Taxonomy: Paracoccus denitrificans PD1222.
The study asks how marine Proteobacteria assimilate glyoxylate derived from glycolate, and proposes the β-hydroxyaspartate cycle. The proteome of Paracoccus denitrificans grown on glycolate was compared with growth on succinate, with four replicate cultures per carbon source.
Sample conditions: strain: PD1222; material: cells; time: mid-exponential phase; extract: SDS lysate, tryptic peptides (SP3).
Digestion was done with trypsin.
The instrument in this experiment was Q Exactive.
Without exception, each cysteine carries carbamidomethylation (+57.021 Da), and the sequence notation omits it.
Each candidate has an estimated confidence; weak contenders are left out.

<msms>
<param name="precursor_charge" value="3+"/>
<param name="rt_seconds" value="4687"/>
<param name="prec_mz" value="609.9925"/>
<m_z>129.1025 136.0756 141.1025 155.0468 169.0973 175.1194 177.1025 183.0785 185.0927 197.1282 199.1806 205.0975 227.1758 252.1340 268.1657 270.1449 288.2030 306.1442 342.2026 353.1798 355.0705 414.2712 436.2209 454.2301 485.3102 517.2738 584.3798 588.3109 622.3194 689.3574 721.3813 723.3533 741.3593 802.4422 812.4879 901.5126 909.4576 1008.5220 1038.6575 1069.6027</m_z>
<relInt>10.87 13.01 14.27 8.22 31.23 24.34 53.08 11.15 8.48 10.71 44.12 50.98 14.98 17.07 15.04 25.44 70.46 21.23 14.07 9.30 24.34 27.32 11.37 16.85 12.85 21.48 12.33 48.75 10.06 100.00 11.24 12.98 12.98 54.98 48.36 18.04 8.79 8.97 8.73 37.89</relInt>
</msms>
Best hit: GFTPSPATPAVITANDLR
Match confidence: 99%
Modifications: none; Chemical formula: C81H130N22O26; Error: +1.6 ppm; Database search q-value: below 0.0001; Protein: DUF2849 domain-containing protein (Pden_0654, A1AZS2); Residues: 21-38; Measured neutral mass: 1826.956 Da; Residues whose order the peaks leave open: G1-F2, P4-T8, P9-A10, N15-D16
Fragment matches:
mz,ion
141.1025,int PA-28
169.0973,int PA
175.1194,y1
177.1025,a2
185.0927,int PS
205.0975,b2
252.1340,int PAT-18
268.1657,int PAV
270.1449,int PAT
288.2030,y2
306.1442,b3
353.1798,int PSPA
454.2301,int PSPAT
517.2738,y4
588.3109,y5
689.3574,y6
741.3593,b8-18
802.4422,y7
901.5126,y8
1008.5220,b11-18
1069.6027,y10